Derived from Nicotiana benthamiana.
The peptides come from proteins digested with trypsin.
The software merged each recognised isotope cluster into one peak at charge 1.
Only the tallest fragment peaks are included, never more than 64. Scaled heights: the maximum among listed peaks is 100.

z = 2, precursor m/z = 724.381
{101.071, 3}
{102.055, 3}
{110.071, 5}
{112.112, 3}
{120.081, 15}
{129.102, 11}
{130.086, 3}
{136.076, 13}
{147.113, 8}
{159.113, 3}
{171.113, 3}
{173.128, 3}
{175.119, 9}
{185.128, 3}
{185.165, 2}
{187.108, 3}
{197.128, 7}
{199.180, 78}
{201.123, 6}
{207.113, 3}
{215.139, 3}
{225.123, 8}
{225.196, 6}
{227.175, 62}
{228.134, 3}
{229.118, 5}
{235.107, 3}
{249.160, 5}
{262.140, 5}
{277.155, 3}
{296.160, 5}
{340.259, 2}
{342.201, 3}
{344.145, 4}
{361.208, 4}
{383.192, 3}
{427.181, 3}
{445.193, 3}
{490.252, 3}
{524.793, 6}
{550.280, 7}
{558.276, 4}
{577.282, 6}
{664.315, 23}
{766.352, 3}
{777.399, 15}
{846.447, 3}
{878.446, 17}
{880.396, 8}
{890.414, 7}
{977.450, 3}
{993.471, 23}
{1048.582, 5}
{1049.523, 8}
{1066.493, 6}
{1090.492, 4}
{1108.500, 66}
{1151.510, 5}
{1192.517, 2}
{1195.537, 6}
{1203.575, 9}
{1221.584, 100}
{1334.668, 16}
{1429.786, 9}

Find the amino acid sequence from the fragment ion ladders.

Taking the precursor at m/z 724.381 with its charge of 2+, we get a neutral mass of 1446.747 Da.

y fragments, read from the C-terminus, starting with one water and one proton (19.018):
y1 147.113: +128.095 = K
y2 262.140: +115.027 = D
y3 361.208: +99.068 = V
y4 490.252: +129.044 = E
y5 577.282: +87.030 = S
y6 664.315: +87.033 = S
y7 777.399: +113.084 = L/I
y8 878.446: +101.047 = T
y9 993.471: +115.025 = D
y10 1108.500: +115.029 = D
y11 1221.584: +113.084 = L/I
y12 1334.668: +113.084 = L/I
Step from the final y ion to the whole peptide (MH+): 113.09 = L/I

b ladder from the N-terminus, baseline proton = 1.007:
b2 227.175: +226.168 = possibly L/I + L/I
b3 340.259: +113.084 = L/I

Answer: the peptide is ILLDDTLSSEVDK, with calculated mass 1446.745 Da. The masses do not tell L from I, so that choice is not read from the ladders.

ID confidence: almost certain, 99%
Peaks accounted for: 102.055 = imm. E | 129.102 = y1-18 | 130.086 = y1-17 | 147.113 = y1 | 173.128 = internal-LS-28 | 197.128 = internal-TL-18 | 199.180 = a2 | 201.123 = internal-LS | 215.139 = internal-TL | 227.175 = b2 | 229.118 = internal-LD | 262.140 = y2 | 340.259 = b3 | 342.201 = internal-LLD | 344.145 = internal-LDD | 361.208 = y3 | 445.193 = internal-LDDT | 490.252 = y4 | 577.282 = y5 | 664.315 = y6 | 777.399 = y7 | 878.446 = y8 | 993.471 = y9 | 1090.492 = y10-18 | 1108.500 = y10 | 1203.575 = y11-18 | 1221.584 = y11 | 1334.668 = y12